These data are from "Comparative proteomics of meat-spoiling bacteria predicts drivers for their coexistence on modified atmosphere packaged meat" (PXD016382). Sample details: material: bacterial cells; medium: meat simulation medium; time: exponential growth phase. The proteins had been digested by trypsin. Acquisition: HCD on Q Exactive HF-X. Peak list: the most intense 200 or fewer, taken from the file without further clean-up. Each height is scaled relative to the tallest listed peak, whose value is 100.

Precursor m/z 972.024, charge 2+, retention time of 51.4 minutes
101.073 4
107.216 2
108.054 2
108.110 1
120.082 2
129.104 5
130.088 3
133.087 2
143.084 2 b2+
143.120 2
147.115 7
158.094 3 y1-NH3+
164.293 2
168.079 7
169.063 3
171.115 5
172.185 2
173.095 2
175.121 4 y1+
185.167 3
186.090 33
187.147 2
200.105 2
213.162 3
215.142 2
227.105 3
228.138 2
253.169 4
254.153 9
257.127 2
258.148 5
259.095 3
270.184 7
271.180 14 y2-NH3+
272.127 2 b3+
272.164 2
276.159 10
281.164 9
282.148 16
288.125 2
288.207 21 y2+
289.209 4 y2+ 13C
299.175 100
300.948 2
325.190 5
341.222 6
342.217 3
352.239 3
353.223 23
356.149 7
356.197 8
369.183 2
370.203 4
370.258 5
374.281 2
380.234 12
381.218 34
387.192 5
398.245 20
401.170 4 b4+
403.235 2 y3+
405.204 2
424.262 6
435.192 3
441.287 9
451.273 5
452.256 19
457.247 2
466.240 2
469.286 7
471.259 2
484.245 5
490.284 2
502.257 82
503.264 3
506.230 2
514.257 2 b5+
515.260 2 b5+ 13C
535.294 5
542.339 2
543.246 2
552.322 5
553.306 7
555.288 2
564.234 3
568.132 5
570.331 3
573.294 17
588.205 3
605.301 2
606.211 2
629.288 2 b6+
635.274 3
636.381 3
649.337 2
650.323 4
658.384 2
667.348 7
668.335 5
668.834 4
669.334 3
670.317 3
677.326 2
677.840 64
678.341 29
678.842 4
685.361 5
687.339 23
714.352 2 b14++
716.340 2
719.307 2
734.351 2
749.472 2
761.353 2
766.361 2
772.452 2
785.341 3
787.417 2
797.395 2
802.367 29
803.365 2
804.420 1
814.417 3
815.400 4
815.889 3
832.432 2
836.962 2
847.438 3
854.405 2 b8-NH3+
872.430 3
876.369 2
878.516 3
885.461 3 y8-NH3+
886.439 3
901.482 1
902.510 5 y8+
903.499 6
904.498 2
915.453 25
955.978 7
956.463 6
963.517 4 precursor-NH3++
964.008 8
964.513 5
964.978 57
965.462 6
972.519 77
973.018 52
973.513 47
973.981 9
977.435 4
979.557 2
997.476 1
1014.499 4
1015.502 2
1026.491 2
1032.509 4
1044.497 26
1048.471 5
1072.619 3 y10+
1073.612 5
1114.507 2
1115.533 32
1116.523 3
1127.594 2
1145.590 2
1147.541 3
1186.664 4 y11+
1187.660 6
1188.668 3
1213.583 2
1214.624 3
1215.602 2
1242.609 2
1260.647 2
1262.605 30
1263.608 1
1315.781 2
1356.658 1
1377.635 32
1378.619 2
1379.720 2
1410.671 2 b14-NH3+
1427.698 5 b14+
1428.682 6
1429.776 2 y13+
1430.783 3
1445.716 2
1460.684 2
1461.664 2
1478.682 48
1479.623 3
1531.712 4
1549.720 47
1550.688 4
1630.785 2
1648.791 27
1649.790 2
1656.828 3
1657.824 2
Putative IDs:
1) AAEELDKNGISAEVLDLR, fairly high, 90%
Elemental formula: C82H139N23O31
Calculated mass: 1942.0007 Da
Share of listed intensity explained: 6%
Measured neutral mass: 1942.033 Da